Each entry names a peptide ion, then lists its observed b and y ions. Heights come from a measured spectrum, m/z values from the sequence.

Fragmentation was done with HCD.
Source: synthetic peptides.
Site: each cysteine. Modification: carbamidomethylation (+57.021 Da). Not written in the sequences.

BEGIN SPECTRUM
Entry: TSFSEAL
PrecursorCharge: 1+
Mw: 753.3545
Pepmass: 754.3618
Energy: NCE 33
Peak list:
132.102 ... 37.67 "y1" / 189.087 ... 100.00 "b2" / 203.139 ... 73.93 "y2" / 332.182 ... 8.70 "y3" / 336.155 ... 36.23 "b3"
419.214 ... 8.70 "y4" / 423.187 ... 33.33 "b4" / 552.230 ... 21.74 "b5" / 566.282 ... 7.24 "y5" / 623.267 ... 13.05 "b6"
END SPECTRUM

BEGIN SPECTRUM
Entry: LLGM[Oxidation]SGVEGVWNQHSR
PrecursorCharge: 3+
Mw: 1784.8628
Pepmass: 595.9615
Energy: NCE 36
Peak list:
175.119 ... 38.04 "y1" / 227.175 ... 22.53 "b2" / 262.151 ... 19.71 "y2" / 284.197 ... 7.04 "b3" / 399.210 ... 29.57 "y3"
414.199 ... 7.04 "y6 2+" / 492.244 ... 7.04 "y8 2+" / 527.268 ... 11.27 "y4" / 556.765 ... 7.04 "y9 2+" / 641.311 ... 56.35 "y5"
678.326 ... 8.45 "y12 2+" / 827.391 ... 100.00 "y6" / 926.459 ... 9.86 "y7" / 983.481 ... 70.41 "y8" / 1112.523 ... 47.88 "y9"
1355.645 ... 8.45 "y12"
END SPECTRUM

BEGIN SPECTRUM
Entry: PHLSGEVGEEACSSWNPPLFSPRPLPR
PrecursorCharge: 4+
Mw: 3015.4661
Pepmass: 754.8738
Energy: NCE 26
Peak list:
175.119 ... 2.00 "y1" / 235.119 ... 7.00 "b2" / 348.203 ... 1.00 "b3" / 426.256 ... 12.00 "y11 3+" / 435.235 ... 1.00 "b4"
453.719 ... 4.00 "b9 2+" / 482.309 ... 2.00 "y4" / 518.241 ... 11.00 "b10 2+" / 526.296 ... 1.00 "y13 3+" / 553.759 ... 7.00 "b11 2+"
590.353 ... 12.00 "y10 2+" / 621.299 ... 8.00 "b6" / 633.775 ... 4.00 "b12 2+" / 637.661 ... 1.00 "y16 3+" / 638.880 ... 100.00 "y11 2+"
677.291 ... 1.00 "b13 2+" / 695.901 ... 60.99 "y12 2+" / 720.367 ... 11.00 "b7" / 720.807 ... 3.00 "b14 2+" / 777.389 ... 5.00 "b8"
788.941 ... 30.00 "y13 2+" / 813.846 ... 2.00 "b15 2+" / 832.457 ... 21.00 "y14 2+" / 870.868 ... 4.00 "b16 2+" / 875.973 ... 26.00 "y15 2+"
906.432 ... 9.00 "b9" / 955.988 ... 17.00 "y16 2+" / 991.507 ... 6.00 "y17 2+" / 1035.474 ... 7.00 "b10" / 1056.028 ... 2.00 "y18 2+"
1106.511 ... 10.00 "b11" / 1266.542 ... 2.00 "b12" / 1440.606 ... 3.00 "b14"
END SPECTRUM

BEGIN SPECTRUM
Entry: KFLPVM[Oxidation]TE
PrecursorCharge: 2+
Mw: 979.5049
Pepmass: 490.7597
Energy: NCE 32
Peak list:
148.060 ... 50.00 "y1" / 249.108 ... 74.02 "y2" / 276.171 ... 18.01 "b2" / 293.192 ... 3.00 "b5 2+" / 366.709 ... 8.00 "b6 2+"
389.255 ... 100.00 "b3" / 396.144 ... 38.99 "y3" / 486.307 ... 18.01 "b4" / 495.212 ... 5.00 "y4" / 585.376 ... 87.01 "b5"
592.265 ... 73.00 "y5" / 705.349 ... 4.00 "y6" / 732.411 ... 26.00 "b6" / 833.459 ... 6.00 "b7"
END SPECTRUM

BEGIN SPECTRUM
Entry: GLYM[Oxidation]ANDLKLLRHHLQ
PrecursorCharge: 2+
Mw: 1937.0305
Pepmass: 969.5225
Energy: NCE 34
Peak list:
147.076 ... 16.00 "y1" / 171.113 ... 21.00 "b2" / 260.160 ... 16.00 "y2" / 334.176 ... 100.00 "b3" / 397.219 ... 73.00 "y3"
481.212 ... 20.00 "b4" / 522.825 ... 5.00 "y8 2+" / 534.278 ... 46.00 "y4" / 552.249 ... 8.00 "b5" / 579.367 ... 15.00 "y9 2+"
690.379 ... 72.02 "y5" / 693.902 ... 9.00 "y11 2+" / 729.420 ... 26.00 "y12 2+" / 802.938 ... 12.00 "y13 2+" / 803.464 ... 81.01 "y6"
839.946 ... 13.00 "b14 2+" / 884.470 ... 10.00 "y14 2+" / 896.488 ... 15.00 "b15 2+" / 916.548 ... 97.02 "y7" / 1044.642 ... 85.01 "y8"
1157.727 ... 85.01 "y9" / 1272.754 ... 36.01 "y10" / 1386.796 ... 46.00 "y11" / 1457.833 ... 58.01 "y12"
END SPECTRUM

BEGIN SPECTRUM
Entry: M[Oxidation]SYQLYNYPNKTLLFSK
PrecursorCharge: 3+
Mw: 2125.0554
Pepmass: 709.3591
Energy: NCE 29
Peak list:
147.113 ... 27.00 "y1" / 234.145 ... 50.98 "y2" / 235.075 ... 68.02 "b2" / 381.213 ... 42.99 "y3" / 398.138 ... 41.99 "b3"
475.787 ... 3.00 "y8 2+" / 494.297 ... 18.01 "y4" / 524.313 ... 43.99 "y9 2+" / 526.197 ... 16.00 "b4" / 605.845 ... 24.00 "y10 2+"
607.381 ... 10.00 "y5" / 639.281 ... 11.00 "b5" / 662.867 ... 23.00 "y11 2+" / 708.429 ... 22.00 "y6" / 744.398 ... 91.99 "y12 2+"
800.940 ... 100.00 "y13 2+" / 802.344 ... 2.00 "b6" / 836.524 ... 8.00 "y7" / 864.970 ... 50.00 "y14 2+" / 916.387 ... 6.00 "b7"
946.501 ... 47.00 "y15 2+" / 950.567 ... 9.00 "y8" / 990.017 ... 24.00 "y16 2+" / 1047.620 ... 97.02 "y9" / 1079.450 ... 3.00 "b8"
1210.683 ... 18.99 "y10" / 1324.726 ... 21.00 "y11" / 1487.789 ... 14.00 "y12" / 1600.873 ... 4.00 "y13"
END SPECTRUM

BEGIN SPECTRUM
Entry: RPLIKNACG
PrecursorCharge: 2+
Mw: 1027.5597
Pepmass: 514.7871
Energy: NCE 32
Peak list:
236.070 ... 100.00 "y2" / 254.161 ... 9.00 "b2" / 307.107 ... 15.00 "y3" / 361.737 ... 17.00 "b6 2+" / 367.245 ... 18.99 "b3"
397.256 ... 37.99 "b7 2+" / 477.271 ... 29.00 "b8 2+" / 480.329 ... 62.99 "b4" / 549.245 ... 16.00 "y5" / 608.424 ... 58.01 "b5"
662.329 ... 6.00 "y6" / 722.467 ... 41.99 "b6" / 793.504 ... 43.99 "b7" / 872.466 ... 14.00 "y8"
END SPECTRUM

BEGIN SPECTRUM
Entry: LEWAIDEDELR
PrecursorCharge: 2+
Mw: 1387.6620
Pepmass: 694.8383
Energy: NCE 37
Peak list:
175.119 ... 52.98 "y1" / 243.134 ... 48.00 "b2" / 288.203 ... 40.99 "y2" / 417.246 ... 37.01 "y3" / 429.213 ... 13.00 "b3"
445.217 ... 5.00 "y7 2+" / 500.250 ... 13.00 "b4" / 532.273 ... 24.00 "y4" / 661.315 ... 60.01 "y5" / 776.342 ... 87.01 "y6"
889.426 ... 100.00 "y7" / 960.463 ... 81.01 "y8" / 1146.543 ... 52.00 "y9" / 1275.585 ... 7.00 "y10"
END SPECTRUM

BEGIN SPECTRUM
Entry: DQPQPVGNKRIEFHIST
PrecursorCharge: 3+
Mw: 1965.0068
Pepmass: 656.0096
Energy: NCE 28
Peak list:
120.066 ... 2.00 "y1" / 207.098 ... 6.00 "y2" / 244.093 ... 52.00 "b2" / 320.182 ... 2.00 "y3" / 341.146 ... 2.00 "b3"
457.241 ... 2.00 "y4" / 469.204 ... 2.00 "b4" / 604.309 ... 2.00 "y5" / 651.352 ... 3.00 "y11 2+" / 700.886 ... 2.00 "y12 2+"
749.412 ... 98.00 "y13 2+" / 813.442 ... 4.00 "y14 2+" / 823.924 ... 8.00 "b14 2+" / 861.968 ... 100.00 "y15 2+" / 880.466 ... 3.00 "b15 2+"
END SPECTRUM

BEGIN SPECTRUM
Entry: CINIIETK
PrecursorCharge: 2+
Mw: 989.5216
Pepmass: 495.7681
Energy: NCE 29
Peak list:
147.113 ... 11.00 "y1" / 248.160 ... 34.01 "y2" / 274.122 ... 25.00 "b2" / 377.203 ... 18.01 "y3" / 388.165 ... 22.00 "b3"
490.287 ... 33.01 "y4" / 501.249 ... 9.00 "b4" / 603.371 ... 16.00 "y5" / 614.333 ... 2.00 "b5" / 717.414 ... 100.00 "y6"
830.498 ... 10.00 "y7"
END SPECTRUM

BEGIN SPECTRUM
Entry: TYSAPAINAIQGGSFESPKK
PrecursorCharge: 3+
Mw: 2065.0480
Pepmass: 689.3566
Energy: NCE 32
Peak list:
147.113 ... 5.00 "y1" / 265.118 ... 47.00 "b2" / 275.208 ... 2.00 "y2" / 352.150 ... 14.00 "b3" / 372.261 ... 17.00 "y3"
411.721 ... 1.00 "y7 2+" / 423.187 ... 3.00 "b4" / 459.293 ... 20.00 "y4" / 468.743 ... 2.00 "y9 2+" / 532.772 ... 2.00 "y10 2+"
588.335 ... 5.00 "y5" / 591.277 ... 4.00 "b6" / 681.854 ... 6.00 "y13 2+" / 704.361 ... 2.00 "b7" / 735.404 ... 6.00 "y6"
738.396 ... 12.00 "y14 2+" / 773.915 ... 3.00 "y15 2+" / 822.436 ... 100.00 "y7" / 857.960 ... 11.00 "y17 2+" / 879.457 ... 10.00 "y8"
889.441 ... 3.00 "b9" / 901.476 ... 27.00 "y18 2+" / 936.479 ... 48.00 "y9" / 983.007 ... 2.00 "y19 2+" / 1064.537 ... 36.01 "y10"
1177.621 ... 21.00 "y11" / 1187.605 ... 1.00 "b12" / 1248.658 ... 12.00 "y12" / 1362.701 ... 26.00 "y13" / 1475.785 ... 5.00 "y14"
1546.822 ... 3.00 "y15"
END SPECTRUM

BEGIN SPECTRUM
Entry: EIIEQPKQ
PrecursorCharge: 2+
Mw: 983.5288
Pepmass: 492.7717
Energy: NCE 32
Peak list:
147.076 ... 11.00 "y1" / 243.134 ... 29.00 "b2" / 275.171 ... 14.00 "y2" / 372.224 ... 100.00 "y3" / 500.283 ... 13.00 "y4"
629.325 ... 31.01 "y5" / 742.409 ... 37.99 "y6"
END SPECTRUM